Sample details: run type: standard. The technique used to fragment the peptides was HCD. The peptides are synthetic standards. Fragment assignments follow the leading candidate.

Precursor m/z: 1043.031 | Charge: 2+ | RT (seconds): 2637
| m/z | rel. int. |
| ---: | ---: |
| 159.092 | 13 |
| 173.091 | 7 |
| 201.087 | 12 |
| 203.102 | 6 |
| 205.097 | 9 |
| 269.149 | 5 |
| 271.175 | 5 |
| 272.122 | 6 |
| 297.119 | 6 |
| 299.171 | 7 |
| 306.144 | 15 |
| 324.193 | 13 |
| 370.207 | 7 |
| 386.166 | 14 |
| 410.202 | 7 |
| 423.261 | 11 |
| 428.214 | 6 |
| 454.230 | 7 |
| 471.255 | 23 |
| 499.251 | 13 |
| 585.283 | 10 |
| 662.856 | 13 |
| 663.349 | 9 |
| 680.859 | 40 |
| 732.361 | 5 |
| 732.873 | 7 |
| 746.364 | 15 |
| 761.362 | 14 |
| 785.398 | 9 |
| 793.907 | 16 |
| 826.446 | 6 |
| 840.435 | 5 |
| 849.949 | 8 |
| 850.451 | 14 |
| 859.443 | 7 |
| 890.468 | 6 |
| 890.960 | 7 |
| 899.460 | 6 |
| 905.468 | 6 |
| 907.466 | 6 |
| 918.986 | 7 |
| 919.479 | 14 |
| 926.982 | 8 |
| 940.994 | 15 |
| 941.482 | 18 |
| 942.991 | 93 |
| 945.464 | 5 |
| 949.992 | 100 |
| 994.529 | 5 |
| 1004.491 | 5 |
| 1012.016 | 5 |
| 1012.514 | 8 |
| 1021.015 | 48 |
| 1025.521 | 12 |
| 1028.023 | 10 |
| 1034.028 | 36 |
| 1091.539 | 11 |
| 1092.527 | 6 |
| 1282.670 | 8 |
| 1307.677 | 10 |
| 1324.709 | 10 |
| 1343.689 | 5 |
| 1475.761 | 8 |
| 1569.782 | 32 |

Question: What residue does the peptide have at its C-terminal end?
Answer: Residue: tryptophan (W).

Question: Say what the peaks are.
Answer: y17++ at 942.991, y11++ at 680.859, precursor-H2O++ at 1034.028, y13-NH3 at 1569.782, a6 at 471.255, y13++ at 793.907, b18++ at 940.994, y2 at 306.144, y6 at 761.362, b5 at 386.166, y14++ at 850.451, imm. W at 159.092, b6 at 499.251, b13++ at 662.856, b2 at 201.087, y9 at 1091.539, b13 at 1324.709, b13-NH3 at 1307.677, y1 at 205.097, y13-NH3++ at 785.398, b15-NH3 at 1475.761, a2 at 173.091, internal AGGL at 299.171, b17++ at 890.468, b3 at 272.122, y7-H2O at 899.460, internal TT at 203.102, y16++ at 907.466, y8 at 1004.491, y11-NH3 at 1343.689, b10 at 994.529

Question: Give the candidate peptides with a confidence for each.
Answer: AEAGGLPELRSSRPAWTTW
Certainty: 99%

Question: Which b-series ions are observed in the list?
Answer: b2, b3, b5, b6, b10, b13, b17 and b18.

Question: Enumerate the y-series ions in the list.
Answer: y1, y2, y6, y8, y9, y11, y13, y14, y16 and y17.

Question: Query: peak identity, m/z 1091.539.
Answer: m/z 1091.539 is identified as y9, representing the last 9 residues (SSRPAWTTW), charge 1+.